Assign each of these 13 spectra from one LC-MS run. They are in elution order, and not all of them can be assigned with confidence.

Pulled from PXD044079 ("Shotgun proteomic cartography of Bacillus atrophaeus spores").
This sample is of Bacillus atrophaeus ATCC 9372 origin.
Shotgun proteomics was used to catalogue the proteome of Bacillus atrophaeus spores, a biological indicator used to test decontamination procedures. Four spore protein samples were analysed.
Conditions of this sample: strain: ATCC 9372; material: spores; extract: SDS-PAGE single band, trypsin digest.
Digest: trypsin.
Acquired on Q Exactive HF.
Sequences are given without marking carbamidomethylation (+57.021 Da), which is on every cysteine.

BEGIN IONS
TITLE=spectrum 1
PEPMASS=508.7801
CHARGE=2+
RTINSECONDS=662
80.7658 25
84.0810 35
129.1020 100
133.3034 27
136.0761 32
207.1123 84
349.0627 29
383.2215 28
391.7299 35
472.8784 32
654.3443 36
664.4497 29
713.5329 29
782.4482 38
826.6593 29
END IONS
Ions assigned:
mz,ion
207.1123,a2
782.4482,y6
654.3443,y5
391.7299,y6²⁺
84.0810,immonium K-NH3
136.0761,immonium Y
383.2215,y6-NH3²⁺
Best hit: AYKEKHQL [strong]

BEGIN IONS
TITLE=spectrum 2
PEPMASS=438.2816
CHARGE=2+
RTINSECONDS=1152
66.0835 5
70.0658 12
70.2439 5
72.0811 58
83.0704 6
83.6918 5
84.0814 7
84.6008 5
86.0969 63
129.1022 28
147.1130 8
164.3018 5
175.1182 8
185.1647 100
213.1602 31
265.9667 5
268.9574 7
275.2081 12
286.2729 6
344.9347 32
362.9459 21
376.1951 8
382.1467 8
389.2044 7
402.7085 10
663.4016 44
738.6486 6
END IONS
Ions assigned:
mz,ion
185.1647,a2
86.0969,immonium L/I
72.0811,immonium V
663.4016,y6
213.1602,b2
129.1022,y1-H2O
275.2081,y2
147.1130,y1
389.2044,internal-ITSS
84.0814,immonium K-NH3
Best hit: VITSSLKK [strong]

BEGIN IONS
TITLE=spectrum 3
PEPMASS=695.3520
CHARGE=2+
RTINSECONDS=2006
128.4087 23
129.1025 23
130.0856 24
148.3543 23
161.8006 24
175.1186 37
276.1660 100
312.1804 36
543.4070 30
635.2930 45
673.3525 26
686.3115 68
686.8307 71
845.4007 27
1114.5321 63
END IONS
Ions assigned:
mz,ion
276.1660,y2
686.8307,p-NH3²⁺
1114.5321,b9
175.1186,y1
845.4007,y7-NH3
Best hit: RIEEETNLETR [weak]

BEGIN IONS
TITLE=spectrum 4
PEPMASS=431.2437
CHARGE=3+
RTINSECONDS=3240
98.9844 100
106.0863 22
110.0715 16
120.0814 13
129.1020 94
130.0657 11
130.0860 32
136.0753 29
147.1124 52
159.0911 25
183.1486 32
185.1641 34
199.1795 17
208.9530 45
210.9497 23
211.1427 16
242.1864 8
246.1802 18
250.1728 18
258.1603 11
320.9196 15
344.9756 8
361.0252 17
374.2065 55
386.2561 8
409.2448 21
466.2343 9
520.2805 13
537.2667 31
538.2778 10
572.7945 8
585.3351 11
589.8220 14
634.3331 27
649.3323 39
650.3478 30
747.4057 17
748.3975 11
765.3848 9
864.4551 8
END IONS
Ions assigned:
mz,ion
129.1020,y1-H2O
147.1124,y1
130.0860,y1-NH3
136.0753,immonium Y
159.0911,immonium W
409.2448,y3
246.1802,y2
589.8220,y9²⁺
520.2805,y4-NH3
765.3848,y6
242.1864,b2
864.4551,y7
Best hit: LKWVNNQYVK [very strong]

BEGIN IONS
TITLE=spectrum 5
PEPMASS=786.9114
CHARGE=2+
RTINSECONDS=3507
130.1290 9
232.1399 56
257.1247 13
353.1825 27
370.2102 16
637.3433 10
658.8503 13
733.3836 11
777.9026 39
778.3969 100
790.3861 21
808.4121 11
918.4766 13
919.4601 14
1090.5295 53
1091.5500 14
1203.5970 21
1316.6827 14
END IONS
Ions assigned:
mz,ion
778.3969,p-NH3²⁺
232.1399,y2
1090.5295,y11
777.9026,p-H2O²⁺
353.1825,b3-NH3
790.3861,y8
1203.5970,y12
370.2102,b3
1316.6827,y13
658.8503,y13²⁺
918.4766,y9
257.1247,b2
Best hit: QQLLGDKGGVVMDGR [strong]

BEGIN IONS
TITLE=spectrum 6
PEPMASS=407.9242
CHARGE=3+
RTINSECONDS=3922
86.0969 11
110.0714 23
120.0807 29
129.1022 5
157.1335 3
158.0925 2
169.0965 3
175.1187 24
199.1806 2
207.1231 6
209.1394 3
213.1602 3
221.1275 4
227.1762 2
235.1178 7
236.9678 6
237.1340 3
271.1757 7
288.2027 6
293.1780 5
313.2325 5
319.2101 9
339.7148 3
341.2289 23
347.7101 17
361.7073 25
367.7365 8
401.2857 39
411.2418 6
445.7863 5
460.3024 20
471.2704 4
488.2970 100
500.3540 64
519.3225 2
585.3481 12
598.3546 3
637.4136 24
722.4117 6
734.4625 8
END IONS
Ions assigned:
mz,ion
488.2970,b4
500.3540,y4
401.2857,y3
120.0807,immonium F
361.7073,b6²⁺
637.4136,y5
175.1187,y1
341.2289,b3
110.0714,immonium H
460.3024,a4
585.3481,b5
86.0969,immonium L/I
319.2101,y5²⁺
367.7365,y6²⁺
734.4625,y6
235.1178,internal-PH
271.1757,y2-NH3
722.4117,b6
288.2027,y2
207.1231,internal-PH-CO
411.2418,b7²⁺
293.1780,b5²⁺
313.2325,a3
471.2704,b4-NH3
213.1602,internal-VL
237.1340,internal-HV
209.1394,internal-HV-CO
199.1806,internal-LL-CO
158.0925,y1-NH3
227.1762,internal-LL
Best hit: RALFPHVLLR [very strong]

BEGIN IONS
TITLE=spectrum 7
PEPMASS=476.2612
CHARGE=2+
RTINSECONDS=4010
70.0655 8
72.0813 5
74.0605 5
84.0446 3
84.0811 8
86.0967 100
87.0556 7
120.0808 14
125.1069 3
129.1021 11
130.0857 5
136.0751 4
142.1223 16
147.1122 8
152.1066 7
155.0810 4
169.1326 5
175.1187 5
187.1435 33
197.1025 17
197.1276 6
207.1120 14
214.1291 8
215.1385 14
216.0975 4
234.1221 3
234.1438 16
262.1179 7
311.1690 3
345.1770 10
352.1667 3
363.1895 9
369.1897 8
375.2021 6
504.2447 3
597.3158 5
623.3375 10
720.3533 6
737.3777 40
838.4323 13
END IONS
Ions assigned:
mz,ion
86.0967,immonium L/I
737.3777,y6
187.1435,a2
234.1438,y2
215.1385,b2
120.0808,immonium F
838.4323,y7
129.1021,y1-H2O
345.1770,y3-H2O
623.3375,y5
363.1895,y3
147.1122,y1
369.1897,y6²⁺
84.0811,immonium K-NH3
262.1179,internal-NF
87.0556,immonium N
375.2021,internal-NFL
720.3533,y6-NH3
197.1276,b2-H2O
74.0605,immonium T
130.0857,y1-NH3
216.0975,internal-TN
311.1690,b3-H2O
84.0446,immonium E-H2O
504.2447,internal-NFLE
234.1221,internal-NF-CO
Best hit: LTNFLESK [very strong]

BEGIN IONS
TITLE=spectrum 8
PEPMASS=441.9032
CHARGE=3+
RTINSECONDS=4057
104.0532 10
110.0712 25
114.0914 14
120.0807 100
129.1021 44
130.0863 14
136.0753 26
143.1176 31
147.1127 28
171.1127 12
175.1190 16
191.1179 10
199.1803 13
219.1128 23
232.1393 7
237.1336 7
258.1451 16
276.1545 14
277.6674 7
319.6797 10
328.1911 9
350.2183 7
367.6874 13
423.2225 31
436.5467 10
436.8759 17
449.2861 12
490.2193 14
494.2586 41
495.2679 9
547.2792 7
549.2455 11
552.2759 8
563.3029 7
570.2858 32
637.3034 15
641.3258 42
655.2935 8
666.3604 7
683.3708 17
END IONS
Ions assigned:
mz,ion
120.0807,immonium F
129.1021,y1-H2O
641.3258,y5
494.2586,y4
570.2858,b5
423.2225,y3
147.1127,y1
219.1128,internal-FA
683.3708,b6
258.1451,y2-H2O
276.1545,y2
130.0863,y1-NH3
171.1127,a2
191.1179,internal-FA-CO
552.2759,b5-H2O
563.3029,y9²⁺
Best hit: TPKDQIFAFEK [very strong]

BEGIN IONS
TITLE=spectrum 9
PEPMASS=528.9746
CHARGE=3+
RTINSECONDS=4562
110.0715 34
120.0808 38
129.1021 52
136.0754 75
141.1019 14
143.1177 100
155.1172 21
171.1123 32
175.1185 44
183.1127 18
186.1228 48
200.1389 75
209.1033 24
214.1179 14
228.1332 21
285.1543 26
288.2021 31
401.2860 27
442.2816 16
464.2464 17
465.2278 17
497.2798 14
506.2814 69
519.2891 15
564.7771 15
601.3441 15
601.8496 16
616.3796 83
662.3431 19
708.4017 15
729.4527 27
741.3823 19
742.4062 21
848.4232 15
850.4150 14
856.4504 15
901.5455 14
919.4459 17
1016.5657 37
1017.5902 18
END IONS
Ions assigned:
mz,ion
143.1177,a2
616.3796,y5
175.1185,y1
1016.5657,y9
171.1123,b2
288.2021,y2
401.2860,y3
729.4527,y6
285.1543,b3
601.8496,y11²⁺ 13C
856.4504,b9
601.3441,y11²⁺
901.5455,y8
Best hit: AVNVGKDTALSQIIR [very strong]

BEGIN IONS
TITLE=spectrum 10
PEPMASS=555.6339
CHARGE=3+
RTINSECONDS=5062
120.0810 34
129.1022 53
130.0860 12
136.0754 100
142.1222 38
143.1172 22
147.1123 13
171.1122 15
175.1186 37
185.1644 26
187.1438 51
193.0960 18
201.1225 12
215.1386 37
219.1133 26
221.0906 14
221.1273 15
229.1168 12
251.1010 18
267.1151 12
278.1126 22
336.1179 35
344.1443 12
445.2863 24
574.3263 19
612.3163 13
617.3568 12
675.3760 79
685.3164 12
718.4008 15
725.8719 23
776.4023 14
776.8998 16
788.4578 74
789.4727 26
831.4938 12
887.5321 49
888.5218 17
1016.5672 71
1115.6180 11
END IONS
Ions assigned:
mz,ion
136.0754,immonium Y
675.3760,y6
788.4578,y7
1016.5672,y9
187.1438,a2
887.5321,y8
215.1386,b2
175.1186,y1
336.1179,internal-GYD
445.2863,y4
725.8719,y13²⁺
574.3263,y5
193.0960,internal-GY-CO
776.8998,y14²⁺ 13C
221.0906,internal-GY
776.4023,y14²⁺
229.1168,internal-VE
201.1225,internal-VE-CO
344.1443,internal-DVE
Best hit: LTGYDVEVITEAAKR [very strong]

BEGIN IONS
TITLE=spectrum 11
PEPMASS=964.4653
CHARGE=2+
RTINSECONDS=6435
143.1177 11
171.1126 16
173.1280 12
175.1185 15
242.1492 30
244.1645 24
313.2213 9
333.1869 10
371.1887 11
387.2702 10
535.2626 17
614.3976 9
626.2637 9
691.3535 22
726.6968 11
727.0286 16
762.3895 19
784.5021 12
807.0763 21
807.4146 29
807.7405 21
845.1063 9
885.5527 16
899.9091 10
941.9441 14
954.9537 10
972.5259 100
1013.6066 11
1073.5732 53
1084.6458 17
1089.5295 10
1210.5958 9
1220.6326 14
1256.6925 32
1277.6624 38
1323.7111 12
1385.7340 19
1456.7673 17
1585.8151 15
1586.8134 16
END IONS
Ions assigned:
mz,ion
972.5259,y10
1073.5732,y11
1277.6624,y13
691.3535,y7
762.3895,y8
535.2626,y5
175.1185,y1
1220.6326,y12
173.1280,a2
333.1869,y3
Best hit: SIDTSM[Oxidation]GFTPLAGVAMGTR [very strong]
Probably mixed in: VAAVEAEGDAQTGINIVLR, 2+, precursor 963.52. Ions: b2 171.1126, b3 242.1492, y3 387.2702, y5 614.3976, y7 784.5021, y8 885.5527, y9 1013.6066, y10 1084.6458, y12 1256.6925, y13 1385.7340, y14 1456.7673, y15 1585.8151

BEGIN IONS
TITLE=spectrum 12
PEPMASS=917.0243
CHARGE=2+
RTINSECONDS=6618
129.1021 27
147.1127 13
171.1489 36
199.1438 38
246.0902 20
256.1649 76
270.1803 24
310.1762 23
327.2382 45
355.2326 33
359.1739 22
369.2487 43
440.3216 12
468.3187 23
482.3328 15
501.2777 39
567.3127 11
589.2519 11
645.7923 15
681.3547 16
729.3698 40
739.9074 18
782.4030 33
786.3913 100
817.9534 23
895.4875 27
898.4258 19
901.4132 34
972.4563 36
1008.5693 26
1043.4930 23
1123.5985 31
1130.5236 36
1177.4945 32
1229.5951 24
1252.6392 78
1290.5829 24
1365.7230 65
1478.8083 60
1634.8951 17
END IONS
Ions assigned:
mz,ion
1252.6392,y10
256.1649,b3
1365.7230,y11
1478.8083,y12
327.2382,a4
369.2487,internal-VGVL
199.1438,b2
171.1489,a2
782.4030,y6
355.2326,b4
1123.5985,y9
129.1021,y1-H2O
895.4875,y7
1008.5693,y8
270.1803,internal-GVL
468.3187,b5
817.9534,y14²⁺
310.1762,y2
739.9074,y12²⁺
1634.8951,y14
681.3547,y5
147.1127,y1
440.3216,a5
567.3127,y4
Best hit: VVGVLIEDLLTNKEYK [very strong]

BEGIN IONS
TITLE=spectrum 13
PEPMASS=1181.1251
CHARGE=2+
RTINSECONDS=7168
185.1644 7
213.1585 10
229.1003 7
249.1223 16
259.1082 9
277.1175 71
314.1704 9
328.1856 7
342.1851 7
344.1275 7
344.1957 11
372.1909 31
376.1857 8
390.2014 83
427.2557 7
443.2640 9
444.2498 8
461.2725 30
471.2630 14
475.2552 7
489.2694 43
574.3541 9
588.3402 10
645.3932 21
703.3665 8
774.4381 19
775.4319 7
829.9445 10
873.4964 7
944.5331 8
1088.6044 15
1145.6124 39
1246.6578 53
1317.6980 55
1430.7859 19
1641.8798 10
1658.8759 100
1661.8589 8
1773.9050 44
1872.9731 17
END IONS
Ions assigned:
mz,ion
1658.8759,y17
390.2014,b3
277.1175,b2
1317.6980,y14
1246.6578,y13
1773.9050,y18
489.2694,b4
1145.6124,y12
372.1909,b3-H2O
461.2725,y4
645.3932,y6
774.4381,y7
1430.7859,y15
1872.9731,y19
249.1223,a2
1088.6044,y11
471.2630,b4-H2O
213.1585,internal-IV
588.3402,b5
829.9445,y17²⁺
314.1704,internal-VVD
259.1082,b2-H2O
443.2640,y4-H2O
574.3541,y5
944.5331,y9
444.2498,y4-NH3
703.3665,b6
873.4964,y8
342.1851,internal-PML
185.1644,internal-IV-CO
229.1003,internal-PM
344.1275,internal-DPM
427.2557,internal-IVVD
Best hit: EFIVVDPMLATGGSAVEAINSLK [very strong]